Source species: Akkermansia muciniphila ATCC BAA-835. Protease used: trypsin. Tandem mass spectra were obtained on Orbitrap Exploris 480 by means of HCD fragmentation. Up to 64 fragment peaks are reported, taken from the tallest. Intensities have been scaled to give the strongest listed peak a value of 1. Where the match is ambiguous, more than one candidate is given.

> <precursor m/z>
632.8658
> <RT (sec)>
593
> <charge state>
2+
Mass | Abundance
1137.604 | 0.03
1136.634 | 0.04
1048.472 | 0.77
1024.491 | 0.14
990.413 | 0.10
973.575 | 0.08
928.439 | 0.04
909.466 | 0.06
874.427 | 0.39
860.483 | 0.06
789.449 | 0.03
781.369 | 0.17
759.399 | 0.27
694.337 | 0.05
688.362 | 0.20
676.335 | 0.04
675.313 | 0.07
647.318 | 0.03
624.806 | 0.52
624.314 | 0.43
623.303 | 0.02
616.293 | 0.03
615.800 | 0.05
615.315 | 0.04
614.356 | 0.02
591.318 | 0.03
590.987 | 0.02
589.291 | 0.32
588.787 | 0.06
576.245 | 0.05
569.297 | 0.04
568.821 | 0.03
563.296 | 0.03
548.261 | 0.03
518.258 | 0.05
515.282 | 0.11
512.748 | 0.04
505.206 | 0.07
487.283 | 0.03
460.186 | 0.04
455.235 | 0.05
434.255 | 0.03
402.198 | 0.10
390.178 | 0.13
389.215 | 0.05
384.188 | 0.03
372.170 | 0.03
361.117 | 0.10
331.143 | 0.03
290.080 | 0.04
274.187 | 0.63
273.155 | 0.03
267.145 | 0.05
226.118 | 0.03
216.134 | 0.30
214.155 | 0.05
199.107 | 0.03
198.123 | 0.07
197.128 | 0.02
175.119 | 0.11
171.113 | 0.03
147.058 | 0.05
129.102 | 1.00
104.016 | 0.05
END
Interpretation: KYLALKDGTQK
P(correct): 90%
Alternatives: n/a
Modified residues: none
Elemental formula: C57H97N15O17
Monoisotopic mass: 1263.7187 Da
Mass error: -1.3 ppm
Species: Akkermansia muciniphila
Neutral mass: 1263.717 Da
Order not fixed by the main ion series: L5-K6, D7-K11
Labelled peaks: 129.102 y1-H2O, 973.575 y9, 860.483 y8, 1136.634 y10, 487.283 y9^2, 789.449 y7, 548.261 y5, 568.821 y10^2